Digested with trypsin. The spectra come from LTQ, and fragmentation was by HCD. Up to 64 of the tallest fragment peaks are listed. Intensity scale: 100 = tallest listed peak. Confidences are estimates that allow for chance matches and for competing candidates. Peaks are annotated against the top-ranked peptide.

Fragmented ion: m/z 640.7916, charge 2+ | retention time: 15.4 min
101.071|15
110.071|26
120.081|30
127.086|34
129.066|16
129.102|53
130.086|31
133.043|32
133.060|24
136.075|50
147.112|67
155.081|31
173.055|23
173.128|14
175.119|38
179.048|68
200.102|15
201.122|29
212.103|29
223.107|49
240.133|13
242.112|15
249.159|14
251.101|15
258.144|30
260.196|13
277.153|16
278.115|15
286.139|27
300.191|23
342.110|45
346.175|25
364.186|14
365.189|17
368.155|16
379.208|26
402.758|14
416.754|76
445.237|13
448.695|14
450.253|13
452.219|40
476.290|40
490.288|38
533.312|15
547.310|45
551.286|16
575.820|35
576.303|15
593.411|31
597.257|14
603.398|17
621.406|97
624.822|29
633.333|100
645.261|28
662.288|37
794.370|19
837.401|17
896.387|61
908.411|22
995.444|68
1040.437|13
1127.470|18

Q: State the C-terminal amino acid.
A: Lysine, i.e. K.

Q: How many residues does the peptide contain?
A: Its length is 12 residues.

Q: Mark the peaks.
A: 147.112: y(1); 452.219: y(4); 551.286: y(5); 794.370: y(7); 908.411: y(8); 995.444: y(9); 173.055: b(2); 286.139: b(3); 129.102: y(1)-H2O; 130.086: y(1)-NH3; 258.144: a(3); 101.071: imm(Q)

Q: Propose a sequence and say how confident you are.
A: DGLSNDQVSSMK (very high, 99%)